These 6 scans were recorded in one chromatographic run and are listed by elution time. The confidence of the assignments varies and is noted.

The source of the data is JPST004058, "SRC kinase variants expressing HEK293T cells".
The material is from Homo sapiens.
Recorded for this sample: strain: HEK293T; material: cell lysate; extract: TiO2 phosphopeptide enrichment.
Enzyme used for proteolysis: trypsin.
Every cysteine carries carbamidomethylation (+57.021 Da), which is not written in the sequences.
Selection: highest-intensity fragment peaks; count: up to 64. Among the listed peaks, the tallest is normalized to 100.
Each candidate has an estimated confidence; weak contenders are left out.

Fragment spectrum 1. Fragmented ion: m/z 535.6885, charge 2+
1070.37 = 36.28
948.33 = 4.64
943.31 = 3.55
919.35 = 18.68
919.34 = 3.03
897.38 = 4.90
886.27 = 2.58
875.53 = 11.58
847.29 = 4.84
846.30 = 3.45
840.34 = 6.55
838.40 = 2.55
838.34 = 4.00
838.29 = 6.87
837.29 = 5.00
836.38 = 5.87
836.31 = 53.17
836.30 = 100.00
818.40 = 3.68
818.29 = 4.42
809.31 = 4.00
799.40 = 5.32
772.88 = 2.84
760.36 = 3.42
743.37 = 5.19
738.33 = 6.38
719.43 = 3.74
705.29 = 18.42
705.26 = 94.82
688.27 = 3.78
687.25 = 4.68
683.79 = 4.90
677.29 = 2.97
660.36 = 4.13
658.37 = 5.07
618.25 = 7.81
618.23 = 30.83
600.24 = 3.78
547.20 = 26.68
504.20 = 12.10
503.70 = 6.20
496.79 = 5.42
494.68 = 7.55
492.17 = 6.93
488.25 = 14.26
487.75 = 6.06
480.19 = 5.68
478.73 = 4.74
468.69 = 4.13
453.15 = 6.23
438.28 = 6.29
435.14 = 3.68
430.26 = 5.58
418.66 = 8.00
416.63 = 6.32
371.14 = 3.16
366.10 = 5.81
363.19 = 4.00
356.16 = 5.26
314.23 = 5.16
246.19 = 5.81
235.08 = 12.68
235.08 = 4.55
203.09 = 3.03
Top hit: SM[Oxidation]MSAY[Phospho]ER - very high
Precursor error: +1.4 ppm; Backbone bonds with an ion: 5 of 7; Protein match: Protein SON (SON, P18583)
Peak annotations: 547.20 = y3; 618.23 = y4; 705.26 = y5; 836.30 = y6; 418.66 = y6^2+; 492.17 = y7^2+; 235.08 = b2; 453.15 = b4; 687.25 = y5-H2O; 818.29 = y6-H2O; 919.34 = y7-CH4SO; 435.14 = b4-H2O; 1070.37 = precursor

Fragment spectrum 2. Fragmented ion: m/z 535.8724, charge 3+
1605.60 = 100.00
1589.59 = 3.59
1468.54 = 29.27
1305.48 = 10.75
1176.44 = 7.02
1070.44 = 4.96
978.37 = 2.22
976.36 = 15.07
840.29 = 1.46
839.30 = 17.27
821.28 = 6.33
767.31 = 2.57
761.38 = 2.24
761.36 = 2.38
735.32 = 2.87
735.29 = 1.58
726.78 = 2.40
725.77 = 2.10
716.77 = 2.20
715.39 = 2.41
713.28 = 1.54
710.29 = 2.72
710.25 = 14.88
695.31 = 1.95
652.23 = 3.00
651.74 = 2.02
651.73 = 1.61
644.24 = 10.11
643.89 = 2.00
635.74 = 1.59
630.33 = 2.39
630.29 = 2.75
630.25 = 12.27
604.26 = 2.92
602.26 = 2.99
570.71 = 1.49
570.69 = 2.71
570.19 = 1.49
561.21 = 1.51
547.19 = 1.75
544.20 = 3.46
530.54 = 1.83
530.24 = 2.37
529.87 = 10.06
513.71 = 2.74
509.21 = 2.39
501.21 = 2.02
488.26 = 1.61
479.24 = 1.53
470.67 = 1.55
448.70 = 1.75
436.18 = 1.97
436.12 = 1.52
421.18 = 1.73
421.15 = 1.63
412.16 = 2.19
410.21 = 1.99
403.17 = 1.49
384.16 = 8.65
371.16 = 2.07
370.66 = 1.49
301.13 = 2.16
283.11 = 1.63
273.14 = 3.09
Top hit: HYEAEHEYY[Phospho]ER - high or HYEAEHEY[Phospho]YER - very low
Precursor error: +1.3 ppm; Backbone bonds with an ion: 9 of 10; Protein match: EPM2A-interacting protein 1 (EPM2AIP1, Q7L775)
Peak annotations, taking the likeliest candidate: 547.19 = y3; 710.25 = y4; 839.30 = y5; 976.36 = y6; 1176.44 = y8; 1305.48 = y9; 1468.54 = y10; 301.13 = b2; 501.21 = b4; 630.25 = b5; 767.31 = b6; 384.16 = b6^2+; 651.73 = b9^2+; 821.28 = y5-H2O; 544.20 = y7-H2O^2+; 644.24 = y9-H2O^2+; 725.77 = y10-H2O^2+; 412.16 = b3-H2O; 273.14 = a2; 602.26 = a5; 529.87 = precursor-H2O^3+; 1605.60 = precursor

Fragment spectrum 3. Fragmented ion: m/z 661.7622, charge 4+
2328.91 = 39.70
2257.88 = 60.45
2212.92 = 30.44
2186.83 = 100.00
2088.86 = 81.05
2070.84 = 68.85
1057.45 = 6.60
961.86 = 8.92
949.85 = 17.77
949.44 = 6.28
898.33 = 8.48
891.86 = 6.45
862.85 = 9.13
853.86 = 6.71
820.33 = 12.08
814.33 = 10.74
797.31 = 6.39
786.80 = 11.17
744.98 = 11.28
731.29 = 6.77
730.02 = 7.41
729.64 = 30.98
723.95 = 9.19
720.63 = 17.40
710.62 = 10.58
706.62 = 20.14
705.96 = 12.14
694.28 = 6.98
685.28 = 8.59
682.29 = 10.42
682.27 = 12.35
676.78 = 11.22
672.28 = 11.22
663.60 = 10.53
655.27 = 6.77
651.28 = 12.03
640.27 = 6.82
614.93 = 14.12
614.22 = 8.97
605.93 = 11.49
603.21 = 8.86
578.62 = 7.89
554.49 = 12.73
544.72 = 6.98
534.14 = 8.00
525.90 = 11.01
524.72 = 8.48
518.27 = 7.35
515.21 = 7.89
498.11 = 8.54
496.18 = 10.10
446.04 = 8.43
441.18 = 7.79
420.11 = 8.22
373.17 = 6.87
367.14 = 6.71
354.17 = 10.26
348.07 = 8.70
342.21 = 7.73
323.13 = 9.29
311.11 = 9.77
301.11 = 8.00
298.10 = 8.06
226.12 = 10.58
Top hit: EGEAAGGDHETESTSDKET[Phospho]DIDDR - very low or EGEAAGGDHETES[Phospho]TSDKETDIDDR - very low or EGEAAGGDHETESTS[Phospho]DKETDIDDR - very low or EGEAAGGDHETEST[Phospho]SDKETDIDDR - very low
Protein match: Phosphatidate cytidylyltransferase 1 (CDS1, Q92903)
Peak annotations, taking the likeliest candidate: 518.27 = y4; 731.29 = y12^2+; 710.62 = y18^3+; 2186.83 = y19; 2257.88 = y20; 2328.91 = y21; 515.21 = b6; 682.29 = y12-H3PO4^2+; 786.80 = y13-H2O^2+; 2088.86 = y19-H3PO4; 298.10 = b3-H2O; 301.11 = internal AGGD; 373.17 = internal DKE

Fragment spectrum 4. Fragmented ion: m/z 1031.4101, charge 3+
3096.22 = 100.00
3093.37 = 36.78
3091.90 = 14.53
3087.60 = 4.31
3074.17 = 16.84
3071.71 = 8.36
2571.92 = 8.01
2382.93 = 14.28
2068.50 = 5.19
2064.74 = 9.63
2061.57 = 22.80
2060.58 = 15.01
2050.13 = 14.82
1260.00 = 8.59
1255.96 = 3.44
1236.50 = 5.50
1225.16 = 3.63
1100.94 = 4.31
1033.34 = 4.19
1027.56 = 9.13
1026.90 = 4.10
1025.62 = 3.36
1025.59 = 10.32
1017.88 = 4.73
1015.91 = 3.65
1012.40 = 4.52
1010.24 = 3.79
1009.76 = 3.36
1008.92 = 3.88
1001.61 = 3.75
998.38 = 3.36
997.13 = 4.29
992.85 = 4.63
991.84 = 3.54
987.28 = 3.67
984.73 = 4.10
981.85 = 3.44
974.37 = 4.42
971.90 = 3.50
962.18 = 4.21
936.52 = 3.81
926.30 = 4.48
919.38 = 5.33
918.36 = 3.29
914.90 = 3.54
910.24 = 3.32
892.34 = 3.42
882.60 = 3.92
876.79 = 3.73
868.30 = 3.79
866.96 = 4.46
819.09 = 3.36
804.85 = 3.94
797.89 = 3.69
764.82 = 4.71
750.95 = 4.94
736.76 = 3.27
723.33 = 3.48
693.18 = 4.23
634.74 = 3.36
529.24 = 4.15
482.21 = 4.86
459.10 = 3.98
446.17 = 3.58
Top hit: SGGNSYGSGGASYNPGSHGGYGGGSGGGS[Phospho]SYQGK - very low or SGGNSYGSGGASYNPGSHGGYGGGS[Phospho]GGGSSYQGK - very low or SGGNSYGSGGASYNPGSHGGY[Phospho]GGGSGGGSSYQGK - very low or SGGNSYGSGGASYNPGSHGGYGGGSGGGSS[Phospho]YQGK - very low
Peak annotations, taking the likeliest candidate: 974.37 = y21^2+; 2382.93 = y26; 1255.96 = b29^2+

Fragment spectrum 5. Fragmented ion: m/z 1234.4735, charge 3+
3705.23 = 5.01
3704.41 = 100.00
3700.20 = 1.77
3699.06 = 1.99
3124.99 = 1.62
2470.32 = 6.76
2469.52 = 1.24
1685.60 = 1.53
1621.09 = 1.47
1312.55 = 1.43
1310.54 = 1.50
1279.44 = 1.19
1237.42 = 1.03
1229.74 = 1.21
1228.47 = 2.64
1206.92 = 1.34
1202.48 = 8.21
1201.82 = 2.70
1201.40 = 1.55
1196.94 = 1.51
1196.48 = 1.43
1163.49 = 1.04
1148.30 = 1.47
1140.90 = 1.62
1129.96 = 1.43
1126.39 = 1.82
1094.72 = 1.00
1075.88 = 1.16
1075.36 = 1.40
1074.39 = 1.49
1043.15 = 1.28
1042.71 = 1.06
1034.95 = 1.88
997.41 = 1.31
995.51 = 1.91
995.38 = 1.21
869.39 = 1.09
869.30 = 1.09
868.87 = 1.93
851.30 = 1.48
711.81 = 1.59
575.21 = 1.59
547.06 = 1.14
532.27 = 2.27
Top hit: KEGGGDS[Phospho]SASS[Phospho]PTEEEQEQGEIGACSDEGTAQEGK - very low or KEGGGDSS[Phospho]ASS[Phospho]PTEEEQEQGEIGACSDEGTAQEGK - very low or KEGGGDS[Phospho]SAS[Phospho]SPTEEEQEQGEIGACSDEGTAQEGK - very low
Peak annotations, taking the likeliest candidate: 532.27 = y5; 711.81 = y14^2+; 868.87 = y17^2+; 997.41 = y19^2+; 869.30 = b9; 1075.88 = b20^2+; 1196.94 = b22^2+; 1621.09 = b31^2+; 1685.60 = y32-NH3^2+; 851.30 = b9-H2O; 1201.82 = precursor-H3PO4^3+; 1228.47 = precursor-H2O^3+

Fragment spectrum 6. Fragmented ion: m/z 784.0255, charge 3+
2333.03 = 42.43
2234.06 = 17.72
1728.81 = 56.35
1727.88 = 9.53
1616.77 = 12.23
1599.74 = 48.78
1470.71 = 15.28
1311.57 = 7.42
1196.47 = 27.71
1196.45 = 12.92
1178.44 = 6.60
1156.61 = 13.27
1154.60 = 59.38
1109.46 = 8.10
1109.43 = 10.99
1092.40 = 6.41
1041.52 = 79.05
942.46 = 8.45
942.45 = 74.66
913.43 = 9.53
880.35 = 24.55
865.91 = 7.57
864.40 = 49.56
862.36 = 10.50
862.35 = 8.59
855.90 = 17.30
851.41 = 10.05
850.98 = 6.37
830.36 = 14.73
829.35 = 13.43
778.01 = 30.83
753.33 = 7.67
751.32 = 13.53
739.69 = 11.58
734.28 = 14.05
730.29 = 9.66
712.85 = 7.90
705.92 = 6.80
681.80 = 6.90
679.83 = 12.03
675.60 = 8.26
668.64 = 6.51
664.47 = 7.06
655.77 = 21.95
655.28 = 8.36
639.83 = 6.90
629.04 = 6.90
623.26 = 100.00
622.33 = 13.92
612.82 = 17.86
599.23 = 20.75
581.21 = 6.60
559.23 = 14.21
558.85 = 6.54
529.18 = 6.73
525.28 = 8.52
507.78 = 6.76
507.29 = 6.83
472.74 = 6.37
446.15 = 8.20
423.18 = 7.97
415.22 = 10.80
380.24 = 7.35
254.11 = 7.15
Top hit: RPPS[Phospho]PDVIVLSDNEQPSS[Phospho]PR - moderate or RPPS[Phospho]PDVIVLSDNEQPS[Phospho]SPR - very low
Protein match: Transcriptional repressor p66-alpha (GATAD2A, Q86YP4)
Peak annotations, taking the likeliest candidate: 623.26 = y5; 751.32 = y6; 880.35 = y7; 1109.43 = y9; 1196.45 = y10; 655.28 = y11^2+; 730.29 = b6; 829.35 = b7; 942.45 = b8; 1041.52 = b9; 1154.60 = b10; 1470.71 = b13; 1599.74 = b14; 864.40 = b15^2+; 525.28 = y5-H3PO4; 734.28 = y6-NH3; 862.35 = y7-H2O; 1092.40 = y9-NH3; 1178.44 = y10-H2O; 612.82 = b11-NH3^2+; 855.90 = b15-NH3^2+; 778.01 = precursor-H2O^3+; 415.22 = internal VLSD; 446.15 = internal SDNE